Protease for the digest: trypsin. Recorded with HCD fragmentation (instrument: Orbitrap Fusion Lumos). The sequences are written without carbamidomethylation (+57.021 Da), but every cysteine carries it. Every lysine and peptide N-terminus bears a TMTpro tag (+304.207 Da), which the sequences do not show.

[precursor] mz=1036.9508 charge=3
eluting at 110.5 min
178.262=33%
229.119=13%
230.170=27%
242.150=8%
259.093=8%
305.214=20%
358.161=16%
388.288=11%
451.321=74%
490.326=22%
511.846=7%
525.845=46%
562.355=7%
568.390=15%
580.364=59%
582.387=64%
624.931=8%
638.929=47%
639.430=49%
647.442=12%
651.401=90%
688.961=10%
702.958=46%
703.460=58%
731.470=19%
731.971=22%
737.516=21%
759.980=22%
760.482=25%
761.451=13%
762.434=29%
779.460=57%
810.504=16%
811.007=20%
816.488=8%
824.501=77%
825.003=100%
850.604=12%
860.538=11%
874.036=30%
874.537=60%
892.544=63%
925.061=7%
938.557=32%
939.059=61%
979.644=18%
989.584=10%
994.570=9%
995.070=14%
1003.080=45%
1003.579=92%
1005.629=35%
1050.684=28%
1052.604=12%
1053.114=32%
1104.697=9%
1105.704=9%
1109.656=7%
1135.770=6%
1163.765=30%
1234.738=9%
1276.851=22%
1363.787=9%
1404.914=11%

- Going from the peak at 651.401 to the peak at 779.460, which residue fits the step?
  The step is 128.059; glutamine (Q) has residue mass 128.059 and matches it.

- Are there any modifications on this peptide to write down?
  No.

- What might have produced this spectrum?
  1. KLEALLQGGEVEEVILQAEK [99%]

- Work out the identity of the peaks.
    451.321 y1
  580.364 y2
  651.401 y3
  779.460 y4
  892.544 y5
  1005.629 y6
  1104.697 y7
  737.516 b1
  850.604 b2
  979.644 b3
  490.326 b3²⁺
  1050.684 b4
  525.845 b4²⁺
  1163.765 b5
  582.387 b5²⁺
  1276.851 b6
  638.929 b6²⁺
  1404.914 b7
  702.958 b7²⁺
  731.470 b8²⁺
  759.980 b9²⁺
  824.501 b10²⁺
  874.036 b11²⁺
  938.557 b12²⁺
  1003.080 b13²⁺
  1052.604 b14²⁺
  562.355 y2-H2O
  761.451 y4-H2O
  762.434 y4-NH3
  874.537 y5-H2O
  994.570 b13-NH3²⁺
  1135.770 a5
  229.119 EV internal
  242.150 LQ internal
  259.093 EE internal
  358.161 EVE internal
  305.214 tag ion
  639.430 b6²⁺ M+1
  703.460 b7²⁺ M+1
  731.971 b8²⁺ M+1
  760.482 b9²⁺ M+1
  825.003 b10²⁺ M+1
  939.059 b12²⁺ M+1
  995.070 b13-NH3²⁺ M+1
  1003.579 b13²⁺ M+1
  1105.704 y7 M+1

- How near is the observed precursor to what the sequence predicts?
  Error +1.4 ppm vs. calculated m/z 1036.9494.

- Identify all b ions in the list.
  b1, b2, b3, b4, b5, b6, b7, b8, b9, b10, b11, b12, b13 and b14.